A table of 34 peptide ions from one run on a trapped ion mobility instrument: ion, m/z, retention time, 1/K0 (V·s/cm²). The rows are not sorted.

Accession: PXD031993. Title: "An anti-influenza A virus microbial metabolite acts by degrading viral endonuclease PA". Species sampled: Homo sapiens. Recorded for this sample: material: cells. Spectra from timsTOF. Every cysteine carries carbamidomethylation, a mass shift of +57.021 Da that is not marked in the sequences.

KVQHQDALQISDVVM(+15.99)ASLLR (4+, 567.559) RT 60.4 min; 1/K0 = 0.809
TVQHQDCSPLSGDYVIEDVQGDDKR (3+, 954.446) RT 40.3 min; 1/K0 = 1.059
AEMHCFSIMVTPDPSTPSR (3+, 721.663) RT 49.2 min; 1/K0 = 0.892
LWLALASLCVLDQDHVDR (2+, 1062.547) RT 82.7 min; 1/K0 = 1.306
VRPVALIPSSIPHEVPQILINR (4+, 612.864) RT 69.2 min; 1/K0 = 0.900
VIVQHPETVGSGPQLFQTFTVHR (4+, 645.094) RT 54.5 min; 1/K0 = 0.982
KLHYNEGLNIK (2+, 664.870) RT 16.8 min; 1/K0 = 0.990
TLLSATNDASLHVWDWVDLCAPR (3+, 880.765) RT 82.4 min; 1/K0 = 1.005
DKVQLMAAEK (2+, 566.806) RT 16.5 min; 1/K0 = 0.891
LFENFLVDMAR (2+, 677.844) RT 79.4 min; 1/K0 = 0.973
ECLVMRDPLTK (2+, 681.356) RT 35.7 min; 1/K0 = 1.002
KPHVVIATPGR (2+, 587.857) RT 10.9 min; 1/K0 = 0.917
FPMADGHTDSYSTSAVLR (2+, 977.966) RT 40.9 min; 1/K0 = 1.152
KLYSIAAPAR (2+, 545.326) RT 20.9 min; 1/K0 = 0.920
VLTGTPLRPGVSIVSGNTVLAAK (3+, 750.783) RT 55.9 min; 1/K0 = 1.063
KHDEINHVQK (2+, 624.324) RT 5.1 min; 1/K0 = 0.917
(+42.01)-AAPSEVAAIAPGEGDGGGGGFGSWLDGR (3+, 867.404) RT 81.5 min; 1/K0 = 1.023
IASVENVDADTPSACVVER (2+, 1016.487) RT 38.2 min; 1/K0 = 1.196
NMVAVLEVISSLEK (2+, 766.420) RT 89.0 min; 1/K0 = 1.028
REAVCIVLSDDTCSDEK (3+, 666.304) RT 33.1 min; 1/K0 = 0.870
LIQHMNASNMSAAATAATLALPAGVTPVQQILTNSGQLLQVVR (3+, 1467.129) RT 89.5 min; 1/K0 = 1.315
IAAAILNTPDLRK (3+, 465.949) RT 39.4 min; 1/K0 = 0.777
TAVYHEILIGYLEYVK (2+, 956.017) RT 74.9 min; 1/K0 = 1.213
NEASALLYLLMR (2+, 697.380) RT 86.6 min; 1/K0 = 1.048
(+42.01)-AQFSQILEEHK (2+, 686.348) RT 32.2 min; 1/K0 = 1.041
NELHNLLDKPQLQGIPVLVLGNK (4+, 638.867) RT 72.5 min; 1/K0 = 0.910
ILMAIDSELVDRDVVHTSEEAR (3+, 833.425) RT 55.4 min; 1/K0 = 1.026
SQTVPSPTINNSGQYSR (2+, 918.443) RT 25.1 min; 1/K0 = 1.102
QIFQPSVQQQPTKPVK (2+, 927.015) RT 25.3 min; 1/K0 = 1.178
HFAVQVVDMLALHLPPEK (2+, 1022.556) RT 75.5 min; 1/K0 = 1.272
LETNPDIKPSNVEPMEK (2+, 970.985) RT 29.3 min; 1/K0 = 1.163
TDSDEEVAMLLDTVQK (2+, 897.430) RT 71.7 min; 1/K0 = 1.087
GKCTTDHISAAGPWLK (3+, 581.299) RT 28.5 min; 1/K0 = 0.927
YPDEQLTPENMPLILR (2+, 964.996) RT 72.7 min; 1/K0 = 1.157